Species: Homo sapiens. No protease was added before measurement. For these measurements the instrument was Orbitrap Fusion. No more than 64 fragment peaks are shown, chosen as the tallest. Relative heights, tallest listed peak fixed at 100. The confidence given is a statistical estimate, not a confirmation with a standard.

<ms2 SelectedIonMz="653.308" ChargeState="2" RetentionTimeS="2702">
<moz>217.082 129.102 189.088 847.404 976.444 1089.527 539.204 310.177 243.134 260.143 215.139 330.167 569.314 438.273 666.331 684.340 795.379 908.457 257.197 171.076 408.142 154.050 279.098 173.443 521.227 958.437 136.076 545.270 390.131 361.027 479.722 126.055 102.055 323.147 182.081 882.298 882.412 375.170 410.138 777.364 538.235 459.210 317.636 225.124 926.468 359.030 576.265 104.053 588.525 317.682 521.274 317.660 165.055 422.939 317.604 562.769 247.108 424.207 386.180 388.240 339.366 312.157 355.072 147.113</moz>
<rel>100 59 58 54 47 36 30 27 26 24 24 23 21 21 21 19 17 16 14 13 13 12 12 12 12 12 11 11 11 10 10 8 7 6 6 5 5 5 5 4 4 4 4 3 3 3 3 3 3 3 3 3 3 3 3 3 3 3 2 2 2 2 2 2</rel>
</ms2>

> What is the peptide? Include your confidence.
SELEYDMKKY [secure, 99%]

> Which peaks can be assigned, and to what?
102.055 [immonium E] | 104.053 [immonium M] | 136.076 [immonium Y] | 182.081 [y1+] | 189.088 [a2+] | 215.139 [internal EL-CO] | 217.082 [b2+] | 225.124 [internal EL-H2O] | 243.134 [internal EL] | 257.197 [internal KK] | 260.143 [internal MK] | 279.098 [internal YD] | 310.177 [y2+] | 312.157 [b3-H2O+] | 330.167 [b3+] | 375.170 [internal DMK] | 388.240 [internal MKK] | 390.131 [internal EYD-H2O] | 408.142 [internal EYD] | 410.138 [internal YDM] | 424.207 [y6++] | 438.273 [y3+] | 459.210 [b4+] | 479.722 [y7-H2O++] | 521.227 [internal LEYD] | 538.235 [internal YDMK] | 545.270 [y8++] | 562.769 [b9++] | 569.314 [y4+] | 666.331 [y5-H2O+] | 684.340 [y5+] | 847.404 [y6+] | 958.437 [y7-H2O+] | 976.444 [y7+] | 1089.527 [y8+]